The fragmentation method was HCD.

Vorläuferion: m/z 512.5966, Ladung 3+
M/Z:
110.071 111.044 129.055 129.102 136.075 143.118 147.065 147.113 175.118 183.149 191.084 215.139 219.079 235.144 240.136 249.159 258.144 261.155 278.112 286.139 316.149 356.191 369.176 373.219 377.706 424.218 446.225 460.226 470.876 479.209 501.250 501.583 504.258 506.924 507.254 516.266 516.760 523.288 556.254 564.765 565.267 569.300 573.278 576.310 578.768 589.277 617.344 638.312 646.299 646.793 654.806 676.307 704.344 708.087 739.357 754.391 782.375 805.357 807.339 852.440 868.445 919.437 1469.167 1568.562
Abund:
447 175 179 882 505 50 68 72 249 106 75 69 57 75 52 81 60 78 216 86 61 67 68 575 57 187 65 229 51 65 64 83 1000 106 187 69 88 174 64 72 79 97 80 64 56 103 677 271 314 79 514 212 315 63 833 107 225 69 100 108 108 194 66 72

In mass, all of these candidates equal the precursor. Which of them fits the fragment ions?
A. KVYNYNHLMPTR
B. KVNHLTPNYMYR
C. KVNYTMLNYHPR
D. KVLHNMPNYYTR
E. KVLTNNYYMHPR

A, that is, KVYNYNHLMPTR.

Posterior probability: 99%
Explained peaks: 175.118 y1, 373.219 y3, 504.258 y4, 617.344 y5, 754.391 y6, 377.706 y6(2+), 868.445 y7, 516.266 y8(2+), 573.278 y9(2+), 654.806 y10(2+), 704.344 y11(2+), 782.375 b6, 919.437 b7, 460.226 b7(2+), 516.760 b8(2+), 356.191 y3-NH3, 507.254 y8-H2O(2+), 564.765 y9-NH3(2+), 646.299 y10-NH3(2+), 506.924 precursor-NH3(3+), 278.112 int YN, 110.071 Imm-H, 136.075 Imm-Y, 565.267 y9-NH3(2+) 13C